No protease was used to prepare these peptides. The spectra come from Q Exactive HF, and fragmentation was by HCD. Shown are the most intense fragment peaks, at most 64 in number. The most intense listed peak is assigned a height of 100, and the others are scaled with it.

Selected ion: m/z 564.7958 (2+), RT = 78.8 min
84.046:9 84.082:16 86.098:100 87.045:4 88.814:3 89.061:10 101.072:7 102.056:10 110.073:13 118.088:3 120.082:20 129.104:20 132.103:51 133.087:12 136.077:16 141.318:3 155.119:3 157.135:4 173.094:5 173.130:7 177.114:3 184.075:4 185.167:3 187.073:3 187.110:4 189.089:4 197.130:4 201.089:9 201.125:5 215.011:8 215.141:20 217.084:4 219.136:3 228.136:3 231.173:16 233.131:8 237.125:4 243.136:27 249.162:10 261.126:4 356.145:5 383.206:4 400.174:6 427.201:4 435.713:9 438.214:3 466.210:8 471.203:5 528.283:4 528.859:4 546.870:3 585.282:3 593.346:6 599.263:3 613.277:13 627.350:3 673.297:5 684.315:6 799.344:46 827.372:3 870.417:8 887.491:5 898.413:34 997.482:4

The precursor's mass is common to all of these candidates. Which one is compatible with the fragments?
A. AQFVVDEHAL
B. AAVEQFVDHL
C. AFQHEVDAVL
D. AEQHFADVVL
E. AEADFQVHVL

D, peptide AEQHFADVVL.

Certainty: 99%
Assignments:
| m/z | ion |
|---|---|
| 84.046 | imm E-H2O |
| 86.098 | imm L/I |
| 101.072 | imm Q |
| 102.056 | imm E |
| 110.073 | imm H |
| 120.082 | imm F |
| 132.103 | y1 |
| 173.094 | a2 |
| 187.073 | internal-AD |
| 201.089 | b2 |
| 231.173 | y2 |
| 400.174 | b7 2+ |
| 438.214 | a4 |
| 466.210 | b4 |
| 471.203 | internal-HFAD |
| 585.282 | a5 |
| 613.277 | b5 |
| 684.315 | b6 |
| 799.344 | b7 |
| 870.417 | a8 |
| 898.413 | b8 |
| 997.482 | b9 |